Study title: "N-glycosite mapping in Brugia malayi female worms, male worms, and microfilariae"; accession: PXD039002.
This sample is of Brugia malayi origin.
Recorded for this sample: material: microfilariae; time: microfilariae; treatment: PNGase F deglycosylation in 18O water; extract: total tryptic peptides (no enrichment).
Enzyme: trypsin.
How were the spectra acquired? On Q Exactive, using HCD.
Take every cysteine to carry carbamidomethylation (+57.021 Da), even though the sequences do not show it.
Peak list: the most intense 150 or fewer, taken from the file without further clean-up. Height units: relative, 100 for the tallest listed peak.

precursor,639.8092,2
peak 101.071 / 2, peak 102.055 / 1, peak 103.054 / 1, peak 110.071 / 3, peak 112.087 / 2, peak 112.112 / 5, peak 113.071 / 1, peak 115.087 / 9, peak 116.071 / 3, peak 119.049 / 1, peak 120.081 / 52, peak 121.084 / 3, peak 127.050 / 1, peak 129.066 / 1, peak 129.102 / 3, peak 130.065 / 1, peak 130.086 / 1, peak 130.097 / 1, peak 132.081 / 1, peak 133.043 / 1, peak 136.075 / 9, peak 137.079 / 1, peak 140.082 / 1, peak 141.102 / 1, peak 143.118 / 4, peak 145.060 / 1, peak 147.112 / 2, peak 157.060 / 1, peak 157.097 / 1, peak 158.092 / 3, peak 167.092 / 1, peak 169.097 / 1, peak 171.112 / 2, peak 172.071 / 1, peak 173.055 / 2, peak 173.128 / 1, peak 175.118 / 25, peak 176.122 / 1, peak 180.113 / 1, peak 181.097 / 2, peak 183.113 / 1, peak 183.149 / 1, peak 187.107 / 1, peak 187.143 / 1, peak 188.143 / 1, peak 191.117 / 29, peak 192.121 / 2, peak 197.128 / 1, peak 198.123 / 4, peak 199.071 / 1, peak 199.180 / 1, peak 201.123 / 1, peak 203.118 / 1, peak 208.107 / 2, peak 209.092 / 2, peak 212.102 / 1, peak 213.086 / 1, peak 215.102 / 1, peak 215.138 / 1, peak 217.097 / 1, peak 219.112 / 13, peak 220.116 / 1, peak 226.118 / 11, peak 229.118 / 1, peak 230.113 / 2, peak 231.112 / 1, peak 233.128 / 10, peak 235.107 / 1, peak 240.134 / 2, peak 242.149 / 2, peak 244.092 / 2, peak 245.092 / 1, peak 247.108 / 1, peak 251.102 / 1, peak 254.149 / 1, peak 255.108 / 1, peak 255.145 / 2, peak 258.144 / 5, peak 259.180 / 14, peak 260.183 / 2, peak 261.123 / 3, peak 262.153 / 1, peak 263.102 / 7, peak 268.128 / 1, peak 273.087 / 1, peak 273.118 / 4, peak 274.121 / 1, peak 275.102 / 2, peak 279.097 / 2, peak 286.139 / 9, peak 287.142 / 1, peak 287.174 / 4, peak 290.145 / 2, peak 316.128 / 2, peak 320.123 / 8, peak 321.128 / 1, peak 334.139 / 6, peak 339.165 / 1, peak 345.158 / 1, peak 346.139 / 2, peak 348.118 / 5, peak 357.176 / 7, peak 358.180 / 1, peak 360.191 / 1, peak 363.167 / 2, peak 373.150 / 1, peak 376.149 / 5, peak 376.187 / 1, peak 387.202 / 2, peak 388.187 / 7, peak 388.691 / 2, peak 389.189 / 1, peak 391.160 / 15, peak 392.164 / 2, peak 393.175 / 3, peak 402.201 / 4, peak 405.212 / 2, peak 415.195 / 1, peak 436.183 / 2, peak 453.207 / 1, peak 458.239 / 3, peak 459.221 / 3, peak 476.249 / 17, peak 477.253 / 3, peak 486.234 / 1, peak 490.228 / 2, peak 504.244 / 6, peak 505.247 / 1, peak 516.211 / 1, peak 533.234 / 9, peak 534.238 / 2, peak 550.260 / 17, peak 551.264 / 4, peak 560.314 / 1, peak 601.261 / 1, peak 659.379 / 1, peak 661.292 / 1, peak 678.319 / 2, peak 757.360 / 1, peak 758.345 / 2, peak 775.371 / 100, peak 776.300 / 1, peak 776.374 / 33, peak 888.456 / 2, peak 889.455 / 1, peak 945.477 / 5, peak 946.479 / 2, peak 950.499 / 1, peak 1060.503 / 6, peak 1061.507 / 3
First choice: AFDGIPQPYDR
Estimated probability: 99%
Mods: none; Mass error: -0.2 ppm; Cleavages seen: 9 of 10; Source protein: Large ribosomal subunit protein uL13 (Bma-rpl-16, A0A4E9EZ41); Location: 105-115; Order not shown by the fragments: A1-F2
Peak annotations:
* 101.071 = Q immonium
* 112.087 = R-NH3 immonium
* 120.081 = F immonium
* 121.084 = F immonium 13C
* 136.075 = Y immonium
* 137.079 = Y immonium 13C
* 143.118 = GI-CO internal
* 145.060 = DG-CO internal
* 158.092 = y1-NH3
* 171.112 = GI internal
* 173.055 = DG internal
* 175.118 = y1
* 176.122 = y1 13C
* 191.117 = a2
* 192.121 = a2 13C
* 198.123 = PQ-CO internal
* 219.112 = b2
* 220.116 = b2 13C
* 226.118 = PQ internal
* 233.128 = PY-CO internal
* 235.107 = FD-CO internal
* 251.102 = YD-CO internal
* 261.123 = PY internal
* 263.102 = FD internal
* 273.118 = y2-NH3
* 274.121 = y2-NH3 13C
* 279.097 = YD internal
* 286.139 = DGI internal
* 287.142 = DGI internal 13C
* 290.145 = y2
* 316.128 = b3-H2O
* 320.123 = FDG internal
* 321.128 = FDG internal 13C
* 334.139 = b3
* 363.167 = a4
* 373.150 = b4-H2O
* 376.149 = PYD internal
* 388.187 = y6 2+
* 388.691 = y6 2+ 13C
* 389.189 = y6 2+ 13C2
* 391.160 = b4
* 392.164 = b4 13C
* 436.183 = y3-NH3
* 453.207 = y3
* 476.249 = a5
* 477.253 = a5 13C
* 486.234 = b5-H2O
* 504.244 = b5
* 505.247 = b5 13C
* 533.234 = y4-NH3
* 534.238 = y4-NH3 13C
* 550.260 = y4
* 551.264 = y4 13C
* 601.261 = PQPYD internal
* 661.292 = y5-NH3
* 678.319 = y5
* 757.360 = y6-H2O
* 758.345 = y6-NH3
* 775.371 = y6
* 776.374 = y6 13C
* 888.456 = y7
* 889.455 = y7 13C
* 945.477 = y8
* 946.479 = y8 13C
* 1060.503 = y9
* 1061.507 = y9 13C